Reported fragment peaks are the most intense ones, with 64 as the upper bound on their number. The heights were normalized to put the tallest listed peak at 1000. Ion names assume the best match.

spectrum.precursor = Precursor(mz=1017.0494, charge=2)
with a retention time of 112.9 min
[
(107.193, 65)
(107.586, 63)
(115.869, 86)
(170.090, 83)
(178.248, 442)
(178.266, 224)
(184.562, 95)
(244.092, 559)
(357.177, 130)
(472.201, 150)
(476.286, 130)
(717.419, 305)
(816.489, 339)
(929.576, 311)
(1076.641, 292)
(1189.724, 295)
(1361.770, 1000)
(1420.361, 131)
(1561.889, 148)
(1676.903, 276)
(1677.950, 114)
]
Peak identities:
- y4+, 476.286
- y6+ +QL, 717.419
- y7+ +V, 816.489
- y8+ +I, 929.576
- y9+ +F, 1076.641
- y10+ +L, 1189.724
- y12+ +GD, 1361.770
- y14+ +SI, 1561.889
- y15+ +D, 1676.903
- b2+ +DQ, 244.092
- b3+ +L, 357.177
- b4+ +D, 472.201
Sequences that fit: {"DQLDSIGDLFIVQLSTIR": "confident"}
PTMs: none
Formula: C90H149N23O30
Precursor error: +0.1 ppm
Cleavages seen: 10 of 17
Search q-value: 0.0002
Order taken from the database: D1-Q2, S5-I6, G7-D8, Q13-L14, S15-R18

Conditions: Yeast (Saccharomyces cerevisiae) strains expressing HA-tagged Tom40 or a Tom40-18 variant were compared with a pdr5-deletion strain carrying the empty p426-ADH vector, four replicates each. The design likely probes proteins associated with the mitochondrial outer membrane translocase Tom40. Experimental condition: organism: Saccharomyces cerevisiae. Digestion protease: trypsin. The experiment used HCD for fragmentation.